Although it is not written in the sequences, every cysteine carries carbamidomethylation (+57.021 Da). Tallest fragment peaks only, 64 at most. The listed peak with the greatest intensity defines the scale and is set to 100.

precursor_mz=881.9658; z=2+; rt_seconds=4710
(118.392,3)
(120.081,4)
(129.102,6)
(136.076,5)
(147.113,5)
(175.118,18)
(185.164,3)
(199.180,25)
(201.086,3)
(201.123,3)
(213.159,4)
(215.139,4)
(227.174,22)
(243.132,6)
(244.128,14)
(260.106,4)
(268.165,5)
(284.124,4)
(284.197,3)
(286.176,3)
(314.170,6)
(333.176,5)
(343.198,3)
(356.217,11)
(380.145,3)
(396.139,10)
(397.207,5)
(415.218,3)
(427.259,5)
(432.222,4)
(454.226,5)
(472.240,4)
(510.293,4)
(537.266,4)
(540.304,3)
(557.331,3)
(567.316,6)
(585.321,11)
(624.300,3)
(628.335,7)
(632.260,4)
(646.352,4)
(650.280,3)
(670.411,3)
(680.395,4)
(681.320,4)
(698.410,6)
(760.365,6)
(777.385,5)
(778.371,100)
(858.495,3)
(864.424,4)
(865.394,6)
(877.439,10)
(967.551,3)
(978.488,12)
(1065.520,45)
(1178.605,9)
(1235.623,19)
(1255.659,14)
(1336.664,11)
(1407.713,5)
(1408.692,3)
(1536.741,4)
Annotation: 120.08 (imm(F)), 129.10 (y1-H2O), 147.11 (y1), 199.18 (a2), 201.09 (int(EA)), 201.12 (int(IS)), 215.14 (int(LE-CO)), 227.17 (b2), 243.13 (int(LE)), 314.17 (int(LEA)), 333.18 (y3), 343.20 (int(ATGI)), 356.22 (b3), 415.22 (int(LEAT)), 427.26 (b4), 510.29 (b5-H2O), 537.27 (y5), 557.33 (a6), 567.32 (b6-H2O), 585.32 (b6), 624.30 (y6), 670.41 (a7), 680.40 (b7-H2O), 681.32 (y7), 698.41 (b7), 760.37 (y8-H2O), 778.37 (y8), 877.44 (y9), 967.55 (b10-H2O), 978.49 (y10), 1065.52 (y11), 1178.61 (y12), 1235.62 (y13), 1336.66 (y14), 1407.71 (y15), 1536.74 (y16)
Candidate sequences:
* LLEATGISTVPGSGFGQ(+0.98)K - 98%
Modifications: deamidation on Q17
Formula: C78H127N19O27
Calculated monoisotopic mass: 1761.9149 Da
Matched intensity: 71%
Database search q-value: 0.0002
Measured neutral mass: 1761.917 Da
Residues whose order the peaks leave open: G14-F15, G16-Q17

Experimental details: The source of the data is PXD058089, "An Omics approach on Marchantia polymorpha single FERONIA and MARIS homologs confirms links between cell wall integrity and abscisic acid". Derived from Marchantia polymorpha. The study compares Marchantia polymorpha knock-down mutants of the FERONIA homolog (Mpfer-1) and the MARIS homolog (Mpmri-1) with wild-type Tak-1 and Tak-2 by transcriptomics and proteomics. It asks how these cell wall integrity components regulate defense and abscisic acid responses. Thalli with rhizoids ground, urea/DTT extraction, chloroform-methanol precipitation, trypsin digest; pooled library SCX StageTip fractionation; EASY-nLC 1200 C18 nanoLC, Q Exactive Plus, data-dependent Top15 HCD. Sample conditions: run type: fraction series; material: thallus with rhizoids; pooled conditions: Tak-1, Tak-2, Mpfer-1, Mpmri-1; extract: strong cation exchange fractionation; fraction: SCX fraction 6. Digest: trypsin. Recorded with HCD fragmentation (instrument: Q Exactive Plus).